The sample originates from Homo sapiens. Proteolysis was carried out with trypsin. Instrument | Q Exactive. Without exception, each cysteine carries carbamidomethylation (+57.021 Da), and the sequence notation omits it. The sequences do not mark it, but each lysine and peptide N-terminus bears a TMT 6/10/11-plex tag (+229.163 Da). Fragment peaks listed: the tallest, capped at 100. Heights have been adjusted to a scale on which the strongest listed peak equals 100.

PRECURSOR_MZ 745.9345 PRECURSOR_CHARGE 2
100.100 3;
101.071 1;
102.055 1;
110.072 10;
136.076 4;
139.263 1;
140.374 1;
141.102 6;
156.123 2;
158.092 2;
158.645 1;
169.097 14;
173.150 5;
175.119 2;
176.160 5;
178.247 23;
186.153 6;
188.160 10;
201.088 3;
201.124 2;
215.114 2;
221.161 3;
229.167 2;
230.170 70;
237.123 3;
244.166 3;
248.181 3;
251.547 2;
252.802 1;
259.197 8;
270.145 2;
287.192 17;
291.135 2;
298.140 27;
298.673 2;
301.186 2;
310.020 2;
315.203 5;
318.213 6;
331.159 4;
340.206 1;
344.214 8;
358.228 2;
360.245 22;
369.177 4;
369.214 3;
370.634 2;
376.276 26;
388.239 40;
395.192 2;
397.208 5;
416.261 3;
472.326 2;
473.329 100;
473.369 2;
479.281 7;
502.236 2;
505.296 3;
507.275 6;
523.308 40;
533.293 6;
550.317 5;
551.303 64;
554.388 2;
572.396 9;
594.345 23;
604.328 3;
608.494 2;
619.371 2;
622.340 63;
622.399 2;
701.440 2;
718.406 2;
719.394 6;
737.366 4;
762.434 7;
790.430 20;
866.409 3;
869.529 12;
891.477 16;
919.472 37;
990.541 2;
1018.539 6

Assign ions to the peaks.
  376.276 y1 +K
  473.329 y2 +P
  572.396 y3 +V
  701.440 y4 +E
  869.529 y6 +PA
  287.192 b1 +G
  388.239 b2 +T
  551.303 b3 +Y
  622.340 b4 +A
  719.394 b5 +P
  790.430 b6 +A
  919.472 b7 +E
  1018.539 b8 +V
  554.388 y3-H2O
  533.293 b3-H2O
  604.328 b4-H2O
  259.197 a1
  360.245 a2
  523.308 a3
  594.345 a4
  762.434 a6
  891.477 a7
  990.541 a8
  141.102 int AP-CO
  169.097 int AP
  201.088 int AE
  298.140 int PAE
  369.177 int APAE
  397.208 int PAEV
  102.055 imm. E
  136.076 imm. Y
  230.170 tag ion

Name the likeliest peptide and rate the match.
GTYAPAEVPK
Confidence: 99%

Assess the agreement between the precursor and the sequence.
A theoretical m/z of 745.9346 puts the error at -0.1 ppm.

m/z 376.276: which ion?
m/z: 376.276 | Ion: y1 | Description: the last residue (K), charge 1+

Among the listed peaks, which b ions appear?
b1, b2, b3, b4, b5, b6, b7 and b8.

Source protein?
Aldo-keto reductase family 1 member C1 (AKR1C1, Q04828), residues 22 to 31 (shared; other genes: 1).